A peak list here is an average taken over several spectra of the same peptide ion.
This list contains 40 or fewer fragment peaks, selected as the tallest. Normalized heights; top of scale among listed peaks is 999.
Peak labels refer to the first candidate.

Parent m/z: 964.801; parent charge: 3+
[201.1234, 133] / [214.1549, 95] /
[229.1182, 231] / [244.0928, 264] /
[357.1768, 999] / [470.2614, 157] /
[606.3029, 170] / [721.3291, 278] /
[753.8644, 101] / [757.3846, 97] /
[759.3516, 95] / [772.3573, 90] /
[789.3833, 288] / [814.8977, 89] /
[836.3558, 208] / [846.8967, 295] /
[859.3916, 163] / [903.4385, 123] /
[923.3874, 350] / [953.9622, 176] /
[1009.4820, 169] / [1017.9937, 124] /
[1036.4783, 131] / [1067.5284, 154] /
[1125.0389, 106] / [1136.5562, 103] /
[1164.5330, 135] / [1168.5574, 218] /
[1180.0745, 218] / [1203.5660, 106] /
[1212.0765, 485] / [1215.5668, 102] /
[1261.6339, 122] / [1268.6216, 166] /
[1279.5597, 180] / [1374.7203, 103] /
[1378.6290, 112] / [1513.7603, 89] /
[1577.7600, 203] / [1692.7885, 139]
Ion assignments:
mz,ion
201.12,a2+
229.12,b2+
244.09,internal DQ
357.18,b3+
470.26,b4+
606.30,y5+
721.33,y6+
753.86,y13++
757.38,y14-CH4SO++
759.35,b7+
772.36,y7-CH4SO+
789.38,y14++
814.90,y15-CH4SO++
836.36,y7+
846.90,y15++
859.39,y8-CH4SO+
903.44,y16++
923.39,y8+
953.96,y17++
1009.48,y18-NH3++
1017.99,y18++
1036.48,y9+
1067.53,y19++
1125.04,y20++
1136.56,y21-CH4SO++
1164.53,y10+
1168.56,y21++
1180.07,y22-CH4SO++
1203.57,y22-NH3++
1212.08,y22++
1215.57,y11-CH4SO+
1268.62,y23++
1279.56,y11+
1378.63,y12+
1513.76,y14-CH4SO+
1577.76,y14+
1692.79,y15+
Call: IDQLSSDVQTLN(+0.98)AKVDQLSN(+0.98)DVNAM(+15.99)R
Probability: 0.99
Chemical formula: C118H198N34O48S | Theoretical neutral mass: 2891.3818 Da | Share of listed intensity explained: 96% | Bond coverage: 20 of 25 | From protein: Major outer membrane lipoprotein Lpp (lpp, P69776) | Stretches of unproven order: I1-D2, V22-R26

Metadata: Species: Escherichia coli. Precursor fragmentation: HCD.